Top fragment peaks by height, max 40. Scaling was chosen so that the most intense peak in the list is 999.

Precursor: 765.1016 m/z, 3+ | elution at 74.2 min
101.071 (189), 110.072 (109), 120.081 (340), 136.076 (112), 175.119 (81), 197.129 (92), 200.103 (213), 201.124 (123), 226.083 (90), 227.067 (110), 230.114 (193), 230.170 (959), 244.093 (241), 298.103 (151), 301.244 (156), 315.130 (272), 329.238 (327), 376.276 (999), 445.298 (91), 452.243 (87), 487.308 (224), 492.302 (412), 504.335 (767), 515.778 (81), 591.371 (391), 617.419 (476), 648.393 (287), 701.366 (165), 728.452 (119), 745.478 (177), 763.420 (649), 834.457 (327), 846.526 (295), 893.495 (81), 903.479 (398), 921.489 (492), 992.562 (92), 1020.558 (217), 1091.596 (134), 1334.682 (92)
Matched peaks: {"376.28": "y(1) +K[TMT6plex]", "504.34": "y(2) +Q", "617.42": "y(3) +L", "745.48": "y(4) +Q", "846.53": "y(5) +T", "329.24": "b(1) +[TMT6plex]-V", "492.30": "b(2) +Y", "591.37": "b(3) +V", "648.39": "b(4) +G", "763.42": "b(5) +N[Deamidated]", "834.46": "b(6) +A", "921.49": "b(7) +S", "1020.56": "b(8) +V", "1091.60": "b(9) +A", "1334.68": "b(11) +QD", "487.31": "y(2)-NH3", "728.45": "y(4)-NH3", "903.48": "b(7)-H2O", "301.24": "a(1)", "893.50": "a(7)", "992.56": "a(8)", "200.10": "AQ internal", "230.11": "TQ internal", "244.09": "QD internal", "315.13": "AQD internal", "101.07": "imm. Q", "136.08": "imm. Y", "230.17": "whole tag"}
Leading candidate: [TMT6plex]-VYVGN[Deamidated]ASVAQDITQLQK[TMT6plex] (confidence 0.99)
Mods: a TMT 6/10/11-plex tag on the N-terminus, deamidation on N5 and a TMT 6/10/11-plex tag on K17 | Formula: C96[13C]8H171N23[15N]2O32 | Intensity explained: 86% | Cleavages seen: 15 of 16 | Organism: Mus musculus | Precursor neutral mass: 2292.283 Da | Residues the ladder does not order: Q10-D11

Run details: Taxon: Mus musculus. Experimental condition: material: skeletal muscle. The digestion used trypsin. MS instrument: Q Exactive HF.